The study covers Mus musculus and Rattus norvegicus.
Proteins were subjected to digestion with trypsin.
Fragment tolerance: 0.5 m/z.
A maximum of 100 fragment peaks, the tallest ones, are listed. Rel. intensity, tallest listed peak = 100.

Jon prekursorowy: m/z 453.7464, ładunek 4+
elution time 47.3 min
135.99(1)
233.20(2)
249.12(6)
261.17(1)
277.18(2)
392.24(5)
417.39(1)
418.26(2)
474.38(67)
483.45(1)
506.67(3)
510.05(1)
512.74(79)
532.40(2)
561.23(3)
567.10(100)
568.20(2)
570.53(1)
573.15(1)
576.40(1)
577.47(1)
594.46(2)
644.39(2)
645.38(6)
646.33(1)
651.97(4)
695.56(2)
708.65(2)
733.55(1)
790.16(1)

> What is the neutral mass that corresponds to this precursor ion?
1810.956 Da, from (m/z − 1.00728) × 4.

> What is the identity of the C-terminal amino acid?
Lysine (K)

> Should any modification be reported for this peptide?
No, there is none to report.

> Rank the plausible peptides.
LYDLRADREVAIYSK
Estimated probability: 99%

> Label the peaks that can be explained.
567.10	b9^2 or y14^3
512.74	y13^3
474.38	y12^3 or y8-H2O^2
645.38	y11-H2O^2
249.12	a2
392.24	b3
651.97	b11^2
644.39	b5-NH3
277.18	b2